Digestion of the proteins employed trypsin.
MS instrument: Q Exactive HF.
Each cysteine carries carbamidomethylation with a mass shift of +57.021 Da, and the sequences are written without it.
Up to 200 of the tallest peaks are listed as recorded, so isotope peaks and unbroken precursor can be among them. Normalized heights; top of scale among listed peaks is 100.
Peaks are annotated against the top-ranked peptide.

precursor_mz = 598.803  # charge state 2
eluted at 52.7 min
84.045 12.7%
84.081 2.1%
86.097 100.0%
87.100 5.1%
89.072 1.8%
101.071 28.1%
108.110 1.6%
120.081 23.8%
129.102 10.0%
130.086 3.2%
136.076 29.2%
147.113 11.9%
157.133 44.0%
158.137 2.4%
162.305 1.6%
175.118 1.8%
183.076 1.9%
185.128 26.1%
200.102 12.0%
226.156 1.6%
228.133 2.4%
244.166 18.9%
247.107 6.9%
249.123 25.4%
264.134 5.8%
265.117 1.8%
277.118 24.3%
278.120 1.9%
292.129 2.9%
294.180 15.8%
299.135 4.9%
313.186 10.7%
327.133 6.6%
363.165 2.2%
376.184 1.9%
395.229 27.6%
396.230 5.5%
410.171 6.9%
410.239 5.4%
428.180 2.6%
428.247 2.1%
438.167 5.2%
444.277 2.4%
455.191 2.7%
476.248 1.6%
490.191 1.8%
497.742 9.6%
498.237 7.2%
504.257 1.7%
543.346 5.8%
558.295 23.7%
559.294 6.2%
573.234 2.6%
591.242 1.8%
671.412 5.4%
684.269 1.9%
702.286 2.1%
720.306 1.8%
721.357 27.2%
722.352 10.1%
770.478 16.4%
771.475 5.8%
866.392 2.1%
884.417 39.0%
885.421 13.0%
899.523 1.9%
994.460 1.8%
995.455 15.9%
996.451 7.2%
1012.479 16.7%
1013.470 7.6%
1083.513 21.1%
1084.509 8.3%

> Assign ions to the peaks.
147.113 y1 | 294.180 y2 | 395.229 y3 | 558.295 y4 | 721.357 y5 | 884.417 y6 | 1012.479 y7 | 1083.513 y8 | 185.128 b2 | 313.186 b3 | 476.248 b4 | 129.102 y1-H2O | 130.086 y1-NH3 | 994.460 y7-H2O | 995.455 y7-NH3 | 497.742 y7-H2O++ | 498.237 y7-NH3++ | 157.133 a2 | 200.102 int AQ | 247.107 int YT-H2O | 249.123 int TF | 264.134 int QY-CO | 265.117 int YT | 292.129 int QY | 327.133 int YY | 363.165 int AQY | 410.171 int YYT-H2O | 428.180 int YYT | 455.191 int QYY | 591.242 int YYYT | 84.045 immonium Q-NH3 | 84.081 immonium K-NH3 | 86.097 immonium L/I | 101.071 immonium Q | 120.081 immonium F | 136.076 immonium Y | 87.100 immonium L/I iso1 | 158.137 a2 iso1 | 396.230 y3 iso1 | 559.294 y4 iso1 | 885.421 y6 iso1 | 996.451 y7-NH3 iso1 | 1084.509 y8 iso1

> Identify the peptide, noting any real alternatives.
* IAQYYYTFK (very high, 99%)